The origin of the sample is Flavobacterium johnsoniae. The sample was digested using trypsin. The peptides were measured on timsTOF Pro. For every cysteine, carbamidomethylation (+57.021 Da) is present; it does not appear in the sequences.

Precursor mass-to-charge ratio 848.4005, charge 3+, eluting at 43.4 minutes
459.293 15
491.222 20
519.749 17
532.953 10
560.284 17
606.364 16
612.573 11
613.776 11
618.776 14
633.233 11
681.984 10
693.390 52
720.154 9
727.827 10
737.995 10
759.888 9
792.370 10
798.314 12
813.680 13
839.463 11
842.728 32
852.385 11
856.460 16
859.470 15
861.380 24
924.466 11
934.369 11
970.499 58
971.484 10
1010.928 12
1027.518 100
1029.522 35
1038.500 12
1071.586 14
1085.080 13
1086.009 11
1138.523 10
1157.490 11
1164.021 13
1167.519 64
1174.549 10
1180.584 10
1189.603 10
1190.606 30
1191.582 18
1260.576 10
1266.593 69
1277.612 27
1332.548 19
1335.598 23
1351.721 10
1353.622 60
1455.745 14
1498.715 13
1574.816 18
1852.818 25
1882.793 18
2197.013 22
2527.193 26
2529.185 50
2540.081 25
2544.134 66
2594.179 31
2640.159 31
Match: KPSFTSGADFEVSYGNYSFLQAK
Estimated probability: 90%
Elemental formula: C117H167N27O37; Precursor mass error: -8.6 ppm; Explained intensity: 43%; Bond coverage: 10 of 22; Order taken from the database: K1-F10, L20-K23
Peak identities:
1027.518 → y9+
1266.593 → b12+
1167.519 → b11+
1353.622 → b13+
970.499 → y8+
693.390 → y6+
842.728 → precursor-NH3+++
1190.606 → y10+
1277.612 → y11+
1335.598 → b13-H2O+
519.749 → b10++
606.364 → y5+
856.460 → y7+
459.293 → y4+
1038.500 → b10+
1260.576 → y11-NH3+